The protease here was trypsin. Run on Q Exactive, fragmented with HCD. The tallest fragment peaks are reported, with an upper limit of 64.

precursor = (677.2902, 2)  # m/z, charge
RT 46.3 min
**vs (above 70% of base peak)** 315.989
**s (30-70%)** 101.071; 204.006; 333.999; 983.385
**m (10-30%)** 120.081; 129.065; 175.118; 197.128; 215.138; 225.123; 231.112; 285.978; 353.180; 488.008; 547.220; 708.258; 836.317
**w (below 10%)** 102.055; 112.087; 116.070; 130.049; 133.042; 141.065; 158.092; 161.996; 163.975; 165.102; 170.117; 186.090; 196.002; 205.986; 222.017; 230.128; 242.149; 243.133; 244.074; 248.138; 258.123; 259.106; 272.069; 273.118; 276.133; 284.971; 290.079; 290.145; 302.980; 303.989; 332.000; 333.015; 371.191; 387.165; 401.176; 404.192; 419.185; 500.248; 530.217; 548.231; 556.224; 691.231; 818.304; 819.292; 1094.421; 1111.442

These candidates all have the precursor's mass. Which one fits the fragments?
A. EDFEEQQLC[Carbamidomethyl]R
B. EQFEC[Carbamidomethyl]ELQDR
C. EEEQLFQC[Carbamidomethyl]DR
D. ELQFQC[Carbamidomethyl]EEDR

Candidate D, ELQFQC[Carbamidomethyl]EEDR.

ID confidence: 0.99
Ion assignments: 175.118 (y(1)+), 290.145 (y(2)+), 419.185 (y(3)+), 548.231 (y(4)+), 708.258 (y(5)+), 836.317 (y(6)+), 983.385 (y(7)+), 1111.442 (y(8)+), 556.224 (y(8)++), 243.133 (b(2)+), 371.191 (b(3)+), 158.092 (y(1)-NH3+), 273.118 (y(2)-NH3+), 401.176 (y(3)-H2O+), 530.217 (y(4)-H2O+), 691.231 (y(5)-NH3+), 818.304 (y(6)-H2O+), 819.292 (y(6)-NH3+), 1094.421 (y(8)-NH3+), 547.220 (y(8)-H2O++), 225.123 (b(2)-H2O+), 353.180 (b(3)-H2O+), 500.248 (b(4)-H2O+), 102.055 (a(1)+), 215.138 (a(2)+), 242.149 (int LQ), 248.138 (int QF-CO), 272.069 (int C[Carbamidomethyl]E-H2O), 276.133 (int QF), 290.079 (int C[Carbamidomethyl]E), 404.192 (int QFQ), 101.071 (immonium Q), 112.087 (immonium R-NH3), 120.081 (immonium F), 133.042 (immonium C(cam))